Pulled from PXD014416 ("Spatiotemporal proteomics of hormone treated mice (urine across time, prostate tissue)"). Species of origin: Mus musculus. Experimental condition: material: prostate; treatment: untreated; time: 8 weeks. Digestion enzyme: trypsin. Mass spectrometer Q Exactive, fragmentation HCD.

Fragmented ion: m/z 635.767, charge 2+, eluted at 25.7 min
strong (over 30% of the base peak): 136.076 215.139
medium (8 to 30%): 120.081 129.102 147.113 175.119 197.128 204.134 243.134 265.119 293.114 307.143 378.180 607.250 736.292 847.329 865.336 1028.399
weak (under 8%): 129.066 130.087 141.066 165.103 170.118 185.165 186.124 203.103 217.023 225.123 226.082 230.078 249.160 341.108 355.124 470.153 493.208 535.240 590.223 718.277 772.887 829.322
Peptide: ELYEENDACGK [99%]
Modifications: none | Calculated monoisotopic mass: 1269.5183 Da | Protein match: Mucin-2 (Fcgbpl1, E9PVG8) | Taxon: Mus musculus | Neutral mass: 1269.519 Da
Peak labels: 129.102 [y1-H2O]; 130.087 [y1-NH3]; 136.076 [imm(Y)]; 147.113 [y1]; 186.124 [y2-H2O]; 204.134 [y2]; 215.139 [a2]; 225.123 [b2-H2O]; 230.078 [internal ND]; 243.134 [b2]; 265.119 [internal YE-CO]; 293.114 [internal YE]; 307.143 [y3]; 378.180 [y4]; 493.208 [y5]; 535.240 [b4]; 590.223 [y6-NH3]; 607.250 [y6]; 718.277 [y7-H2O]; 736.292 [y7]; 847.329 [y8-H2O]; 865.336 [y8]; 1028.399 [y9]